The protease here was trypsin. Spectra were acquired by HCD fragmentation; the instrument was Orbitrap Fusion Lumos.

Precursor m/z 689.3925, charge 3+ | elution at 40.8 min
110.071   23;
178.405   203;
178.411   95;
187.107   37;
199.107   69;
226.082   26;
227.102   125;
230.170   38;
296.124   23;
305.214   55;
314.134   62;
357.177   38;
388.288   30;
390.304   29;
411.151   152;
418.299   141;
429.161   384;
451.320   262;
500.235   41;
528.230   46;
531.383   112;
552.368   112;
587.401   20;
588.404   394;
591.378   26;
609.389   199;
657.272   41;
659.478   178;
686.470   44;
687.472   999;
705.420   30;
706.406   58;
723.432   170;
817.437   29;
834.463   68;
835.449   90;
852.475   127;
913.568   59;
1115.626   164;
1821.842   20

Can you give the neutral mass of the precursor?
Neutral mass = 3 × (m/z − 1.00728) = 2065.156 Da.

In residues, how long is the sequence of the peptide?
Number of residues: 14.

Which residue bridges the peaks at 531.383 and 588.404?
Gap of 57.021 observed, consistent with residue mass 57.021 for glycine (G).

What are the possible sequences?
[+304.2071]-LIGVPESDVENGTK[+304.2071]
Confidence: 99%

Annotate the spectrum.
int. PE-CO at 199.107, int. PE at 227.102, int. PES-H2O at 296.124, intact tag at 305.214, int. PES at 314.134, a(1) at 390.304, b(1) at 418.299, int. PESD at 429.161, y(1) at 451.320, int. PESDV at 528.230, b(2) at 531.383, y(2) at 552.368, b(3) at 588.404, y(3)-H2O at 591.378, y(3) at 609.389, int. PESDVE at 657.272, a(4) at 659.478, b(4) at 687.472, y(4)-H2O at 705.420, y(4)-NH3 at 706.406, y(4) at 723.432, y(5)-H2O at 834.463, y(5)-NH3 at 835.449, y(5) at 852.475, b(6) at 913.568, b(8) at 1115.626

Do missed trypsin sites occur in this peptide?
Count: 0.